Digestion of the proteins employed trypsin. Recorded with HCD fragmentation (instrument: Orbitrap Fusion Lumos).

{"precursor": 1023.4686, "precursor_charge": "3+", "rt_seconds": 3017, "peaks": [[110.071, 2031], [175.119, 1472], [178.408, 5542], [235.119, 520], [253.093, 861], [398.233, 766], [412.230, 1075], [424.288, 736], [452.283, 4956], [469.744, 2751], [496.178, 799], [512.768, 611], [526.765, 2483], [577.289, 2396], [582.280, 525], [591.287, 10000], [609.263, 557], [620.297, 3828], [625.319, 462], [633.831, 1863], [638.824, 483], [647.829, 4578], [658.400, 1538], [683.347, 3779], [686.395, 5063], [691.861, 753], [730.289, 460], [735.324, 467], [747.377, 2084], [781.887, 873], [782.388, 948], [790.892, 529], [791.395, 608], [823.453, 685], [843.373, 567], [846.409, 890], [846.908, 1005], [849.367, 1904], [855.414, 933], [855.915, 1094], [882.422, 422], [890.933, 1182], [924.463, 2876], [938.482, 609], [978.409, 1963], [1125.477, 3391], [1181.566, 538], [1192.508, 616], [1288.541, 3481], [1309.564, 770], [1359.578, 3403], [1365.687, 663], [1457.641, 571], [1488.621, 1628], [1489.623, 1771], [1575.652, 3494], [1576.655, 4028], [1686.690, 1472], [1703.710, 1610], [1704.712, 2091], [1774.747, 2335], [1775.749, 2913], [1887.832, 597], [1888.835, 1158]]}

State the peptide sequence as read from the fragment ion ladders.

The 3+ precursor at m/z 1023.4686 corresponds to a neutral mass of 3067.384 Da.

From the C-terminus, the y series, with water plus one proton (19.018) as its origin:
y1 175.119: +156.101 = R
y? 620.297: +445.178 = unidentified residues
y? 735.324: +115.027 = D
y? 849.367: +114.043 = N
y? 978.409: +129.042 = E
y? 1125.477: +147.068 = F
y? 1288.541: +163.064 = Y
y? 1359.578: +71.037 = A
y? 1488.621: +129.043 = E
y? 1575.652: +87.031 = S
y? 1703.710: +128.058 = Q
y? 1774.747: +71.037 = A
y? 1887.832: +113.085 = L/I
Last y ion to whole peptide (MH+): 1180.56 = unidentified residues

Reading from the N-terminal end, the b series starts at a proton (1.007):
b1 452.283: +451.276 = F with the terminal +304.21
b3 686.395: +234.112 = a gap (could be A + Y, or F + S, or H + P, in either order)
b4 823.453: +137.058 = H
b5 938.482: +115.029 = D
b7 1181.566: +243.084 = a gap (could be D + Q, or E + N, or G + W, in either order)
b9 1365.687: +184.121 = a gap (could be A + L/I, in either order)

These steps get as far as (tmtpro)-F[gap 234.112]HD[gap 243.084]LAQSEAYFEND[gap 445.178]R, leaving the gaps open. Mass does not tell L from I, so L stands for either.

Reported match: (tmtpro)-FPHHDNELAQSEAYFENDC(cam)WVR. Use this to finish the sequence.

234.112 Da is PH, whose residues add up to 234.112.
243.084 Da is NE, whose residues add up to 243.086.
445.178 Da is C(cam)WV, whose residues add up to 445.178.
Whole peptide: calculated 3067.384 Da, measured 3067.384.

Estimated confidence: confident, 99%
Annotation: 591.287 = b7++ | 686.395 = b3 | 452.283 = b1 | 647.829 = b8++ | 1576.655 = y12 M+1 | 620.297 = y4 | 683.347 = b9++ | 1575.652 = y12 | 1288.541 = y9 | 1359.578 = y10 | 1125.477 = y8 | 1775.749 = y14 M+1 | 469.744 = b5++ | 526.765 = b6++ | 1774.747 = y14 | 1704.712 = y13 M+1 | 747.377 = b10++ | 110.071 = Imm-H | 978.409 = y7 | 849.367 = y6 | 1489.623 = y11 M+1 | 1488.621 = y11 | 1703.710 = y13 | 658.400 = a3 | 175.119 = y1 | 1686.690 = y13-NH3 | 890.933 = b13++ | 1888.835 = y15 M+1 | 855.915 = b12++ M+1 | 412.230 = b4++ | 846.908 = b12-NH3++ | 782.388 = b11-H2O++ M+1 | 855.414 = b12++ | 846.409 = b12-H2O++ | 781.887 = b11-H2O++ | 253.093 = int(HD) | 496.178 = int(HDNE) | 424.288 = a1 | 823.453 = b4 | 1365.687 = b9 | 938.482 = b5 | 791.395 = b11++ M+1 | 1887.832 = y15 | 1181.566 = b7 | 790.892 = b11++ | 582.280 = b7-H2O++ | 235.119 = int(PH) | 638.824 = b8-H2O++ | 735.324 = y5 | 730.289 = int(PHHDNE) | 882.422 = b13-NH3++